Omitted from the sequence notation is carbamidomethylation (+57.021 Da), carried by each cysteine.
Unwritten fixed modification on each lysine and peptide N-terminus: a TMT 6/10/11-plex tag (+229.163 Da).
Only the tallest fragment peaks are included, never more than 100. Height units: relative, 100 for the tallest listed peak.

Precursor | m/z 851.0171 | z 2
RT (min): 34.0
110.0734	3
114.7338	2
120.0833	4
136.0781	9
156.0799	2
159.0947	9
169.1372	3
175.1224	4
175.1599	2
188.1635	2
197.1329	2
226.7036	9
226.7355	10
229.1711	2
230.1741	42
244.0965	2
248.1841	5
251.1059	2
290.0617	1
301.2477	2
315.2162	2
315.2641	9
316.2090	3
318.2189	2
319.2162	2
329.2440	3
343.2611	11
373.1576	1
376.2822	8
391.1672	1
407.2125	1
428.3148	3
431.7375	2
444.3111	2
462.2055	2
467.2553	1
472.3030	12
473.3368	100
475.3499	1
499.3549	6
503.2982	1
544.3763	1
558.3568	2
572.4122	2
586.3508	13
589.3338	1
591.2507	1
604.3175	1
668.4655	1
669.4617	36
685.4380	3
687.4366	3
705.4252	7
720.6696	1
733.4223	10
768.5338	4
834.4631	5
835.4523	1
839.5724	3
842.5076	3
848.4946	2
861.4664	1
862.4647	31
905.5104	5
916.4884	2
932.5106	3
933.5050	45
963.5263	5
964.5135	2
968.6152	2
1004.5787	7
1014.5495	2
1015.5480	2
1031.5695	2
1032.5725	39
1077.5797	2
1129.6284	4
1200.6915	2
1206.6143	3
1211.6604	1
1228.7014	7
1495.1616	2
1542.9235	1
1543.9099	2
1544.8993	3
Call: IENFEAVPVPK, 99%
Modifications: only the fixed ones | Formula: C74[13C]8H131N15[15N]2O21 | Monoisotopic mass: 1699.9915 Da | Mass error: +16.6 ppm | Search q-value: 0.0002 | Order not shown by the fragments: none
Labelled peaks: 376.28 y1 | 473.34 y2 | 572.41 y3 | 669.46 y4 | 768.53 y5 | 839.57 y6 | 968.62 y7 | 343.26 b1 | 472.30 b2 | 586.35 b3 | 733.42 b4 | 862.46 b5 | 933.51 b6 | 1032.57 b7 | 1129.63 b8 | 1228.70 b9 | 1015.55 b7-NH3 | 315.26 a1 | 444.31 a2 | 705.43 a4 | 834.46 a5 | 905.51 a6 | 1004.58 a7 | 1200.69 a9 | 842.51 precursor-NH3(2+) | 169.14 internal VP-CO | 197.13 internal VP | 244.10 internal EN | 373.16 internal ENF-H2O | 391.17 internal ENF | 462.21 internal NFEA | 120.08 imm. F | 230.17 tag ion | 835.45 a5+i

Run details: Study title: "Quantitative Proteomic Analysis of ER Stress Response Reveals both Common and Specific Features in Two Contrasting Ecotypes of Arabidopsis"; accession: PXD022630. Taxonomy: Arabidopsis thaliana. Sample conditions: material: whole seedlings. enzyme=trypsin. Instrument: Q Exactive; fragmentation: HCD.